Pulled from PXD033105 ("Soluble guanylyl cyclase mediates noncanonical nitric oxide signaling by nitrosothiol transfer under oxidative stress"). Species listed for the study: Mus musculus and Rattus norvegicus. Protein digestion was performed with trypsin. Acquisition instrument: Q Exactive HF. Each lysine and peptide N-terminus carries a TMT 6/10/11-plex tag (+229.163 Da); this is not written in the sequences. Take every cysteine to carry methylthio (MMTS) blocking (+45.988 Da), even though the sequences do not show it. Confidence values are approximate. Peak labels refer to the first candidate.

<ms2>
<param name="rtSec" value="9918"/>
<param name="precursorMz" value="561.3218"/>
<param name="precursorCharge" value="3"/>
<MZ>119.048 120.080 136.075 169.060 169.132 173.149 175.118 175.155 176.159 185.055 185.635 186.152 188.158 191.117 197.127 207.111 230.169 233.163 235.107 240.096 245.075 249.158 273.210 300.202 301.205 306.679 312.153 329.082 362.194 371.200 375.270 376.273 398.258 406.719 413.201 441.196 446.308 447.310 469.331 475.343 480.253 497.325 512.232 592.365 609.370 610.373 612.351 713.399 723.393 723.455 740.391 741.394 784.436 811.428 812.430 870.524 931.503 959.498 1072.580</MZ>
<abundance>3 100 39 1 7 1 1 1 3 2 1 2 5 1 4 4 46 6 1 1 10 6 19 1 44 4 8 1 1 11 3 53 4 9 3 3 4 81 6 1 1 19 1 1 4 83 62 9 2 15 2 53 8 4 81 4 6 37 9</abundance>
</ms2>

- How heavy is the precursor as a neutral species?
  1680.944 Da, the result of (m/z minus 1.00728) times 3.

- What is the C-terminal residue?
  K, that is, lysine.

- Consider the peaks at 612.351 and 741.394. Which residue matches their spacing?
  A gap of 129.043 fits glutamate (E), residue mass 129.043.

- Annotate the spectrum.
  120.08 -> Imm-F, 136.08 -> Imm-Y, 169.13 -> PV-CO internal, 197.13 -> PV internal, 207.11 -> YA-CO internal, 230.17 -> intact tag, 235.11 -> YA internal, 245.08 -> DE internal, 273.21 -> a1, 301.21 -> b1, 312.15 -> PVD internal, 376.27 -> y1, 398.26 -> b2, 441.20 -> PVDE internal, 447.31 -> y2, 469.33 -> a3, 497.33 -> b3, 512.23 -> PVDEA internal, 592.37 -> y3-H2O, 610.37 -> y3, 612.35 -> b4, 713.40 -> a5, 723.46 -> y4, 741.39 -> b5, 784.44 -> a6, 812.43 -> b6, 870.52 -> y5, 931.50 -> a7, 959.50 -> b7, 1072.58 -> b8

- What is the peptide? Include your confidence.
  APVDEAFLYAK
How sure: confident